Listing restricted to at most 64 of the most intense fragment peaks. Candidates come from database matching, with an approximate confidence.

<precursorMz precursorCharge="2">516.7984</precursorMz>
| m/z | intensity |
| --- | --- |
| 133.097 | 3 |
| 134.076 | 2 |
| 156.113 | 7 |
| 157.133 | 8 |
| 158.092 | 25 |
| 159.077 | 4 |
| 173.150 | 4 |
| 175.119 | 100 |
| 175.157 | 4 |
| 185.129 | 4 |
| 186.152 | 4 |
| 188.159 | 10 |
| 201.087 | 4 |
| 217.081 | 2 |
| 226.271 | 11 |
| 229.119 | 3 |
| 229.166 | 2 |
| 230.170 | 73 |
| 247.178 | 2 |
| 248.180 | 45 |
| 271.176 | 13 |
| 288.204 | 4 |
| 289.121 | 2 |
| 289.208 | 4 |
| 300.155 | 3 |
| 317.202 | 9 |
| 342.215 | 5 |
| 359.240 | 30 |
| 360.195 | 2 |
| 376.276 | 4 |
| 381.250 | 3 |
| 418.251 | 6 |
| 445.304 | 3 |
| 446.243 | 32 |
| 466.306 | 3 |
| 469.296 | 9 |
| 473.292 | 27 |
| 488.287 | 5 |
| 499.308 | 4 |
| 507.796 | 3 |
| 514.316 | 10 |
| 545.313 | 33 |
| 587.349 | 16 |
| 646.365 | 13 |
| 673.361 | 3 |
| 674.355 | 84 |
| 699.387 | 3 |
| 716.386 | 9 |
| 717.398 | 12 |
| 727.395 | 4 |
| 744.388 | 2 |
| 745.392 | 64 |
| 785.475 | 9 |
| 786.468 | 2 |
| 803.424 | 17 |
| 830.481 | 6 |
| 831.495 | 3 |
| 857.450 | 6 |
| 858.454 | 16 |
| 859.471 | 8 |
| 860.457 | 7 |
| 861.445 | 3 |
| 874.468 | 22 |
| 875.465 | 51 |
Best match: (+229.16)-SEVEALR
Certainty: 99%
Other possibilities: none close
PTMs: a TMT 6/10/11-plex tag on the N-terminus
Formula: C41[13C]4H78N11[15N]O15
Precursor error: +0.8 ppm
Bonds covered: 6 of 6
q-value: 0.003
Precursor neutral mass: 1031.582 Da
Fragment annotation:
internal AL-CO 157.133
y(1)-NH3 158.092
y(1) 175.119
internal AL 185.129
internal EA 201.087
internal EV 229.119
tag ion 230.170
y(2)-NH3 271.176
y(2) 288.204
a(1) 289.208
internal VEA 300.155
b(1) 317.202
y(3)-NH3 342.215
y(3) 359.240
a(2) 418.251
b(2) 446.243
y(4) 488.287
precursor-H2O(2+) 507.796
b(3) 545.313
y(5) 587.349
a(4) 646.365
b(4) 674.355
y(6) 716.386
a(5) 717.398
b(5) 745.392

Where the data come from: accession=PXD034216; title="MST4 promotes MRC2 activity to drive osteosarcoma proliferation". Sample organism: Homo sapiens. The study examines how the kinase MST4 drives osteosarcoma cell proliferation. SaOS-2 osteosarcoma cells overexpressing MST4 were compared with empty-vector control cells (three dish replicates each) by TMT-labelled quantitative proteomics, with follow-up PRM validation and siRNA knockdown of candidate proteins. Experimental condition: strain: SaOS-2; material: osteosarcoma cells; tmt mix: MST4 overexpression and empty vector control, three replicates each. The proteins were cleaved with trypsin. Measured on Orbitrap Fusion (HCD).